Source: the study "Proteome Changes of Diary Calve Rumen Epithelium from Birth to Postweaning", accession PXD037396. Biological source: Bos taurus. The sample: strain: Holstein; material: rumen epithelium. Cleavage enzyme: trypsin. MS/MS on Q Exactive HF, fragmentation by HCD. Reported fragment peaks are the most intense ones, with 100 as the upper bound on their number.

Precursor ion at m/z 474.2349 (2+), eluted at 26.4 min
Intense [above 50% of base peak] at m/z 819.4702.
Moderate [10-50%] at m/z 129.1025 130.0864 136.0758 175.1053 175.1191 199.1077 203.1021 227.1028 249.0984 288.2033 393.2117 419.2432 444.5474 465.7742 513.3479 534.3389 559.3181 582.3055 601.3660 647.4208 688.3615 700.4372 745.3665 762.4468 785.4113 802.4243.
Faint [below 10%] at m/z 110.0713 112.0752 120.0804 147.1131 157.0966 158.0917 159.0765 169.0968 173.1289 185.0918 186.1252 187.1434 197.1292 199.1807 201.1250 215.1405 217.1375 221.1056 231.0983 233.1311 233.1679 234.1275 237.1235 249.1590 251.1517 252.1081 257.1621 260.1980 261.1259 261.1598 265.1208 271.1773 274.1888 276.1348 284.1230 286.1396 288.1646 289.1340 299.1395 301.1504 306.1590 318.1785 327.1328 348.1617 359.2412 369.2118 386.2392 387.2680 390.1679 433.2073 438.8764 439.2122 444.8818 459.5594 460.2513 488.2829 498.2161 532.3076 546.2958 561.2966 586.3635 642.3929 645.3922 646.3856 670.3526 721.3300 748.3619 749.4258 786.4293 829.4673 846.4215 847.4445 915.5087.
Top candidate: TTYYIMR - firm, 99%
Mods: none
Molecular formula: C43H66N10O12S
Matched intensity: 24%
Protein match: PGM5 protein (PGM5, A6QNJ7)
Species: Bos taurus
Fragment matches:
| m/z | ion |
|---|---|
| 136.0758 | Imm-Y |
| 158.0917 | y1-NH3 |
| 175.1053 | a2 |
| 175.1191 | y1 |
| 185.0918 | b2-H2O |
| 203.1021 | b2 |
| 289.1340 | y2-NH3 |
| 306.1590 | y2 |
| 419.2432 | y3 |
| 582.3055 | y4 |
| 745.3665 | y5 |
| 846.4215 | y6 |